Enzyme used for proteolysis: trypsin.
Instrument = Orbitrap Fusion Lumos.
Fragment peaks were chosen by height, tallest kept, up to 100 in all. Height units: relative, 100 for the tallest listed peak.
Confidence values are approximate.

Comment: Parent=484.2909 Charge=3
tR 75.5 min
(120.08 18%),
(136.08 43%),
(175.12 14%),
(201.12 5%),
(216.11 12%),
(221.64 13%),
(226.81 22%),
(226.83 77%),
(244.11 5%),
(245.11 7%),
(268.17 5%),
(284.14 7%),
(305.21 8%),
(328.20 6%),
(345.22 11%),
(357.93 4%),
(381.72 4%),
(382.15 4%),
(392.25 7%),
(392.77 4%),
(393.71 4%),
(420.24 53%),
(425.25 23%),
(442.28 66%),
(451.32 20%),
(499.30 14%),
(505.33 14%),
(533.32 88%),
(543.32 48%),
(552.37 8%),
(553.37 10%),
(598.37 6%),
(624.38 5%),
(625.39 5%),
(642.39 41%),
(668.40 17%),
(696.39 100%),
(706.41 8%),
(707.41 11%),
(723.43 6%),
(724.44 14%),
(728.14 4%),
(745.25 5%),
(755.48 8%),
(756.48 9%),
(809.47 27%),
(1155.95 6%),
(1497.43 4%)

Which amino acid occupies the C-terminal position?
Arginine (R)

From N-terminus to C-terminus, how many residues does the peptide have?
Residues: 10.

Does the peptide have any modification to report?
Yes. Modification(s): a TMTpro tag on the N-terminus.

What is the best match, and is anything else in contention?
[TMTpro]-DLYLVTPGIR, 99%

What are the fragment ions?
136.08 [imm Y], 175.12 [y1], 201.12 [int VT], 221.64 [y4++], 268.17 [int PGI], 305.21 [tag ion], 328.20 [y3-NH3], 345.22 [y3], 392.25 [a1], 420.24 [b1], 425.25 [y4-NH3], 442.28 [y4], 505.33 [a2], 533.32 [b2], 543.32 [y5], 624.38 [y6-H2O], 642.39 [y6], 668.40 [a3], 696.39 [b3], 755.48 [y7], 809.47 [b4]

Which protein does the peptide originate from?
Orotidine 5'-phosphate decarboxylase (pyrF, Q6MIZ8), residues 177 to 186.

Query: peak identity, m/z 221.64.
Assignment for m/z 221.64: y4++, i.e. the last 4 residues (PGIR), charge 2+.

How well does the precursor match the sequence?
Error in ppm: -0.5 (calculated m/z 484.2911).